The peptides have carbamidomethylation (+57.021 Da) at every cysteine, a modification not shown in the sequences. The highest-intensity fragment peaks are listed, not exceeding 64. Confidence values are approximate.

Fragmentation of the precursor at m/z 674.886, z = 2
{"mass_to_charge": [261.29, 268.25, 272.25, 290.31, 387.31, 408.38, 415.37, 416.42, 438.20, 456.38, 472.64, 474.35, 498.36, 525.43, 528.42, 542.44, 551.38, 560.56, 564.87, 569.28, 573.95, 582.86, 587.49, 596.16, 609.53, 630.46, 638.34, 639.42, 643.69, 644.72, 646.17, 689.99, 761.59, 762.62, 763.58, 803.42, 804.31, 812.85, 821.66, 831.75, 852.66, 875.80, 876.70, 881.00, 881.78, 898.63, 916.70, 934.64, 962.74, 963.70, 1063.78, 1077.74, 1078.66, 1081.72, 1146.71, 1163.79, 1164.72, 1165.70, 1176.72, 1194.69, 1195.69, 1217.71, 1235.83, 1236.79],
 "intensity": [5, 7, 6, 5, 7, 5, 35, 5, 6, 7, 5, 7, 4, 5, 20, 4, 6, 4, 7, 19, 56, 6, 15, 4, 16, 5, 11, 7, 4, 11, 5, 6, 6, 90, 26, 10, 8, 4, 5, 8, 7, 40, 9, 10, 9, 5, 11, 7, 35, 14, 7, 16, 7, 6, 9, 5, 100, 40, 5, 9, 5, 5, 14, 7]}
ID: IASDSLSFLFIK(+8.01)
Confidence: 0.99
PTMs: a heavy SILAC label on K12; Explained intensity: 76%; Source protein: LINE-1 type transposase domain-containing protein 1 (L1td1, Q587J6); Species: Mus musculus; Residues whose order the peaks leave open: S7-F8
Ions assigned: 268.25 -> y(2), 415.37 -> y(3), 528.42 -> y(4), 762.62 -> y(6), 875.80 -> y(7), 962.74 -> y(8), 1077.74 -> y(9), 1164.72 -> y(10), 1235.83 -> y(11), 272.25 -> b(3), 387.31 -> b(4), 474.35 -> b(5), 587.49 -> b(6), 821.66 -> b(8), 934.64 -> b(9), 1081.72 -> b(10), 1194.69 -> b(11), 1146.71 -> y(10)-H2O, 573.95 -> y(10)-H2O 2+, 1217.71 -> y(11)-H2O, 609.53 -> y(11)-H2O 2+, 456.38 -> b(5)-H2O, 916.70 -> b(9)-H2O, 1063.78 -> b(10)-H2O, 1176.72 -> b(11)-H2O, 416.42 -> y(3) iso1, 763.58 -> y(6) iso1, 876.70 -> y(7) iso1, 963.70 -> y(8) iso1, 1078.66 -> y(9) iso1, 1165.70 -> y(10) iso1, 1195.69 -> b(11) iso1, 1236.79 -> y(11) iso1

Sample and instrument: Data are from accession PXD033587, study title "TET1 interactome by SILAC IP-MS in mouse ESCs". Species: Mus musculus. Sample conditions: material: embryonic stem cells; silac mix: empty vector IP (light) vs Tet1 FLAG IP (heavy). Protein cleavage by trypsin. MS2 spectra: CID, acquired on LTQ Orbitrap Velos. Low-resolution MS/MS; allow 0.5 m/z on fragment masses.